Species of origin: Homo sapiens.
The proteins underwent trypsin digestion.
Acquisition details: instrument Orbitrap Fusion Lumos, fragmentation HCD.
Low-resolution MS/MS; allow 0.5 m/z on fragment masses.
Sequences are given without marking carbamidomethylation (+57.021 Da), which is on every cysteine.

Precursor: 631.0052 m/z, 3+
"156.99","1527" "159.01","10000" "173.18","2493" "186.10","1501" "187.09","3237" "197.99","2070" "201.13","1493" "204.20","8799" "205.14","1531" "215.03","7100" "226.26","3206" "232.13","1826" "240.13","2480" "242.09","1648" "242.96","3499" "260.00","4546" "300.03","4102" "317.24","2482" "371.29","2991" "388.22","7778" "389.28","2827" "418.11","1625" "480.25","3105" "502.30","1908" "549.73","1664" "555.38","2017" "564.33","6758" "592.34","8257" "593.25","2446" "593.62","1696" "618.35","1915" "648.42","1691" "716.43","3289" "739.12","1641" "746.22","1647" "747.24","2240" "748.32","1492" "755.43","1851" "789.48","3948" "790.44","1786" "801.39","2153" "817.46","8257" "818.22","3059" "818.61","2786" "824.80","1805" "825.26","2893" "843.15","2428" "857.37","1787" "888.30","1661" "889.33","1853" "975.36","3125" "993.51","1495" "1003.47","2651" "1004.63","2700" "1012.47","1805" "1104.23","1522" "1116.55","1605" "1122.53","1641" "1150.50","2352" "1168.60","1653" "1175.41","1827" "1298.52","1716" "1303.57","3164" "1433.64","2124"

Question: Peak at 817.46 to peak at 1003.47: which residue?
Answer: Observed 186.01, residue mass 186.08, matched to tryptophan (W).

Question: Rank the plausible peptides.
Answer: (pyro)-QNRPIPQWIQMKPGSK (confidence 0.95)

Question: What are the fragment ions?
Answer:
Imm-W 159.01
b5 592.34
b7 817.46
y4 388.22
a5 564.33
a7 789.48
y4-NH3 371.29
y4 isotope 389.28
b8 1003.47
b4 2+ 240.13
b5 isotope 593.25
b13 2+ 801.39
b8 2+ or b12 3+ 502.30
y13 2+ 755.43
b9 1116.55

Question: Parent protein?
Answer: Ribosomal protein eL39-like 2 (RPL39L, Q96EH5), residues 19 to 34.

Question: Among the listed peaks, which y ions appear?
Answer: y4 and y13.

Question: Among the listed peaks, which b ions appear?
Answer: b4, b5, b7, b8, b9 and b13.

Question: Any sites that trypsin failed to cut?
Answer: No site was missed.